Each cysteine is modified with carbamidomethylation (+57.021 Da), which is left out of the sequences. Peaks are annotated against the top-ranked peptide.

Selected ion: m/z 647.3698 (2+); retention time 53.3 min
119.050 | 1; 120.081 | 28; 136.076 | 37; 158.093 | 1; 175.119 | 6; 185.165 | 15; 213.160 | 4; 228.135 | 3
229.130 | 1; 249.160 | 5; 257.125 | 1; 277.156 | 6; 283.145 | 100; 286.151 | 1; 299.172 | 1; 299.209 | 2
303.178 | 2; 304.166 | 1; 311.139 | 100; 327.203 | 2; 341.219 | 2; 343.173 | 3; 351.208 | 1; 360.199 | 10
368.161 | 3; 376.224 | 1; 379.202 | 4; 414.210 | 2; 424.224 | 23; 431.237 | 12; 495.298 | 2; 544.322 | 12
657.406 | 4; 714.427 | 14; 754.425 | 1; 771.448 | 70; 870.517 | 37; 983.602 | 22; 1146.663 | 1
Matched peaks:
mz,ion
175.119,y1+ +R
303.178,y3+ +GA
360.199,y4+ +G
431.237,y5+ +A
544.322,y6+ +L
657.406,y7+ +L
714.427,y8+ +G
771.448,y9+ +G
870.517,y10+ +V
983.602,y11+ +L
1146.663,y12+ +Y
311.139,b2+ +FY
424.224,b3+ +L
158.093,y1-NH3+
229.130,y2-NH3+
286.151,y3-NH3+
343.173,y4-NH3+
414.210,y5-NH3+
754.425,y9-NH3+
283.145,a2+
185.165,int. LV-CO
213.160,int. LV
228.135,int. GGL
249.160,int. YL-CO
257.125,int. AGGA
277.156,int. YL
299.172,int. LAGG
327.203,int. LVGG
341.219,int. GGLL
376.224,int. YLV
120.081,imm F
136.076,imm Y
Candidates, best first: {"FYLVGGLLAGGAR": "99%"}
Theoretical neutral mass: 1292.7241 Da
Error: +0.7 ppm
Intensity explained: 98%
Precursor neutral mass: 1292.725 Da
Order not fixed by the main ion series: G11-A12

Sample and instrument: Organism(s): Homo sapiens. Cleavage enzyme: trypsin. Fragmentation was carried out by HCD.